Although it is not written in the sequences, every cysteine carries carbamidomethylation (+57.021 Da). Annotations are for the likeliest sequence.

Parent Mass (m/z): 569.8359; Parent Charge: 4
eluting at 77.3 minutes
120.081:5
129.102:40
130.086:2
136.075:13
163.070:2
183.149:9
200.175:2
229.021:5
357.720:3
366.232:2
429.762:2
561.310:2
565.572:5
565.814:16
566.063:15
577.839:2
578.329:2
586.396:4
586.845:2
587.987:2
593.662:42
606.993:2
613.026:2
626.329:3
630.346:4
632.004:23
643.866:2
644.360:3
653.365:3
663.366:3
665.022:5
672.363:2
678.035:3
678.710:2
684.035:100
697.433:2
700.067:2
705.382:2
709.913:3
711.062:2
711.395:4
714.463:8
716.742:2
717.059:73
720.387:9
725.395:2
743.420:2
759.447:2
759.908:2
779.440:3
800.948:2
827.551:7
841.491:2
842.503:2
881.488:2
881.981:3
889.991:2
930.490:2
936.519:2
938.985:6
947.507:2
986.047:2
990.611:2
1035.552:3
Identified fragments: imm F = 120.081, y1-H2O = 129.102, y1-NH3 = 130.086, imm Y = 136.075, b7^2 = 429.762, p-NH3^4 = 565.572, b10-H2O^2 = 577.839, b10-NH3^2 = 578.329, y5 = 586.396, b10^2 = 586.845, b11^2 = 643.866, y11-H2O^2 = 644.360, y11^2 = 653.365, y6-NH3 = 697.433, y12^2 = 709.913, y6 = 714.463, y18^3 = 716.742, b12^2 = 725.395, b6 = 759.447, y7 = 827.551, b7-NH3 = 841.491, y8 = 990.611
Candidate: KDVRFIVLSNNYLQIRGIK
Estimated confidence: 0.99
Lower-ranked matches: n/a
Mods: none
Formula: C104H174N30O27
Calculated monoisotopic mass: 2275.3165 Da
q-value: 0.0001
From protein: Neural cell adhesion molecule 1 (NCAM1, P13591)
Location: 162-180
Protein's organism: Homo sapiens
Precursor neutral mass: 2275.314 Da

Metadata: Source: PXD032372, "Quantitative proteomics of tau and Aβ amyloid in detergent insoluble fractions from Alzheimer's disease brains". The sample analysed here came from Homo sapiens. Sample conditions: material: frontal cortex; clinical group: Alzheimer's disease. The sample was digested using Lys-N. Acquisition: HCD on Orbitrap Eclipse.